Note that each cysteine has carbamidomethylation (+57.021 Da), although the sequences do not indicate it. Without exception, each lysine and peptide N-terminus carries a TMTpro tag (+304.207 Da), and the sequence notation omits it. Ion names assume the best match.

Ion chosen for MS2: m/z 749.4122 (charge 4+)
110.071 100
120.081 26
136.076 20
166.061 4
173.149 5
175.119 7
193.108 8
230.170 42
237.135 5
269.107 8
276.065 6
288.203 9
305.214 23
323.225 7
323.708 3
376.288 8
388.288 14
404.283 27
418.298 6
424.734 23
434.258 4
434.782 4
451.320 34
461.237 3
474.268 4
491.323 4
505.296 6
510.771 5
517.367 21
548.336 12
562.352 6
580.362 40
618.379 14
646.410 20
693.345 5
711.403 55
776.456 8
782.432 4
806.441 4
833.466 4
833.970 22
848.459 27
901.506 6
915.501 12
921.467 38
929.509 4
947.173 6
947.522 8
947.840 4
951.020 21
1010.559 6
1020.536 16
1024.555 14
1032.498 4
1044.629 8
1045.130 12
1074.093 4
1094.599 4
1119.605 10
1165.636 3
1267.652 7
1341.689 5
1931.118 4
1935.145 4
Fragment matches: 451.320 -> y1, 580.362 -> y2, 711.403 -> y3, 848.459 -> y4, 424.734 -> y4²⁺, 947.522 -> y5, 474.268 -> y5²⁺, 1094.599 -> y6, 1165.636 -> y7, 404.283 -> b1, 517.367 -> b2, 646.410 -> b3, 806.441 -> b4, 921.467 -> b5, 1020.536 -> b6, 1119.605 -> b7, 776.456 -> b8²⁺, 833.970 -> b9²⁺, 915.501 -> b10²⁺, 951.020 -> b11²⁺, 1024.555 -> b12²⁺, 1074.093 -> b13²⁺, 562.352 -> y2-H2O, 376.288 -> a1, 237.135 -> int(VH), 269.107 -> int(HM), 276.065 -> int(CD), 548.336 -> int(KD), 782.432 -> int(KDYA), 110.071 -> Imm-H, 120.081 -> Imm-F, 136.076 -> Imm-Y, 305.214 -> intact tag
Peptide matches:
1. VIECDVVKDYAFVHMEK: confident
Molecular formula: C117[13C]21H219N25[15N]6O37S2
Calculated mass: 2993.6176 Da
Precursor mass error: +0.7 ppm
Explained intensity: 74%
Observed mass: 2993.620 Da
Order not shown by the fragments: none

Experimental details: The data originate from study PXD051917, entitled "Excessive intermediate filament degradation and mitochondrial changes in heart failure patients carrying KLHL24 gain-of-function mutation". Organism of origin: Homo sapiens. For digestion, trypsin was used. Spectra were acquired by HCD fragmentation; the instrument was Orbitrap Exploris 480.